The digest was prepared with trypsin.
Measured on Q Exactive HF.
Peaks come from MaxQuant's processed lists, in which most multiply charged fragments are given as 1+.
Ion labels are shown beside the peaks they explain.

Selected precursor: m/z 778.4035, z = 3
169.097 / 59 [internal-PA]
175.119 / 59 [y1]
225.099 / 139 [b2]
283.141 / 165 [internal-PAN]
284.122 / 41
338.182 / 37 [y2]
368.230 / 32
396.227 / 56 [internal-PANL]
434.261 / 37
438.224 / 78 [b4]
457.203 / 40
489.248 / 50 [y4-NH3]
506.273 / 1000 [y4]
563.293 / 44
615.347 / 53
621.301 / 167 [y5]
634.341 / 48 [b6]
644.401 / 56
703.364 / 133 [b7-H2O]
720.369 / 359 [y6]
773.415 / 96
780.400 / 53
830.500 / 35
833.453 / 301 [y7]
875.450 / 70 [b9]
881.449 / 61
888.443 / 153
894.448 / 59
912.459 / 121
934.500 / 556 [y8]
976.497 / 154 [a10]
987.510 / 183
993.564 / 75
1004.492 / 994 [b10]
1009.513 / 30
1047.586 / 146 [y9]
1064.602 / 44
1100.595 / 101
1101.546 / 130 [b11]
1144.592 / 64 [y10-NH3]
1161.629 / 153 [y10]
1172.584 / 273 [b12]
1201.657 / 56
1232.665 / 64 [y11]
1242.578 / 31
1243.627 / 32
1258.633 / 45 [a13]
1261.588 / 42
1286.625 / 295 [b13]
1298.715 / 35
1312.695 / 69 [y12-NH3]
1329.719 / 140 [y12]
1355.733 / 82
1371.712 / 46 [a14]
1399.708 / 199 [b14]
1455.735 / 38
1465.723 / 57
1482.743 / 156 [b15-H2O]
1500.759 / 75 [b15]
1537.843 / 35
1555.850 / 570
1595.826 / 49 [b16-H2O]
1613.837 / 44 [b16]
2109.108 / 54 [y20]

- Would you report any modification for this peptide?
  No, there is none to report.

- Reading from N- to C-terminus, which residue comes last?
  Arginine, R.

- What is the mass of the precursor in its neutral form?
  That works out to 2332.189 Da: (m/z − 1.00728) × 3.

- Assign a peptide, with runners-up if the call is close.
  SHGRPVSPGEPANLTLVDPAYR
Assignment confidence: almost certain

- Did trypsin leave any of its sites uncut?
  No site was missed.

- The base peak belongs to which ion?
  m/z 506.273 is y4: the last 4 residues (PAYR), charge 1+.